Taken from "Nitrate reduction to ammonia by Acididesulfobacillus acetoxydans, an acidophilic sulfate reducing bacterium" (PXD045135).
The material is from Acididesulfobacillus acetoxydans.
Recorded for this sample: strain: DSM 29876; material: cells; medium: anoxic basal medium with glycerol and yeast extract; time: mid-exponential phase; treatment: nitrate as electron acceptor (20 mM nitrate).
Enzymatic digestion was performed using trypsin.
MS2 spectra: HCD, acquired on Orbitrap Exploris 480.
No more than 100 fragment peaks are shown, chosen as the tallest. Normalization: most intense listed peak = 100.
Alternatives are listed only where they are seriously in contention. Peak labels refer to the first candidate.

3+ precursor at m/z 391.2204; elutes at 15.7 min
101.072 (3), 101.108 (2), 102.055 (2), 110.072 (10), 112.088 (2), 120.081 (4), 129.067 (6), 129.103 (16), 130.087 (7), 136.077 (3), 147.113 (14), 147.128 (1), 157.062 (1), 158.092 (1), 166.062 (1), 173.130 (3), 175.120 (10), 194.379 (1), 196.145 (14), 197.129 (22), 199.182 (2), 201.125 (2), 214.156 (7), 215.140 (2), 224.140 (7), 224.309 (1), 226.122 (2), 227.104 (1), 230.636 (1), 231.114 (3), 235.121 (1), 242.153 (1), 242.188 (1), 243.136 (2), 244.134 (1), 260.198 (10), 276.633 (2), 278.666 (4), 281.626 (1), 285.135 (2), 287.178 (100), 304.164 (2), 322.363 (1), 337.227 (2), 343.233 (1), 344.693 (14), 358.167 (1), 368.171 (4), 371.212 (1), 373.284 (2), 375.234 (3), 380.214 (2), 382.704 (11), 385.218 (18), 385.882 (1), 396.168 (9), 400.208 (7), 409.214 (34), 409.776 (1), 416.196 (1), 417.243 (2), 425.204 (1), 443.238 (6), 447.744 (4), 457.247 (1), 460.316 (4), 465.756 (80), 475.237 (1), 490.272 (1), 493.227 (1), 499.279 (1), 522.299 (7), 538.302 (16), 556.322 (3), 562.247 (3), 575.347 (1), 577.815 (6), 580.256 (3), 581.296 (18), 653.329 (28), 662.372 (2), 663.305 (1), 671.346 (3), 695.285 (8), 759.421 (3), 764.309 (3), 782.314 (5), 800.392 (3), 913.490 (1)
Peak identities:
175.120 y1
304.164 y2
230.636 y3++
287.178 y4++
344.693 y5++
409.214 y6++
465.756 y7++
522.299 y8++
242.153 b2
158.092 y1-NH3
443.238 y3-NH3
556.322 y4-NH3
278.666 y4-NH3++
671.346 y5-NH3
800.392 y6-NH3
400.208 y6-H2O++
457.247 y7-NH3++
224.140 b2-H2O
337.227 b3-H2O
581.296 b5-H2O
490.272 b8-H2O++
101.072 a1
214.156 a2
385.218 prec-H2O+++
215.140 int. LE-CO
243.136 int. LE
102.055 E immonium
112.088 R-NH3 immonium
Sequences that fit:
- QILEDIRER	almost certain
Mods: none
Theoretical neutral mass: 1170.6357 Da
Precursor mass error: +3.1 ppm
Explained intensity: 56%
Backbone bonds with an ion: 8 of 8
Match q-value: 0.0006
Species: Acididesulfobacillus acetoxydans
Precursor neutral mass: 1170.639 Da
Probable second peptide in the scan: EFHPSDSIIK/3 at m/z 391.54, with y1 147.113, y2 260.198, y3 373.284, y4 460.316, y5 575.347, y6 662.372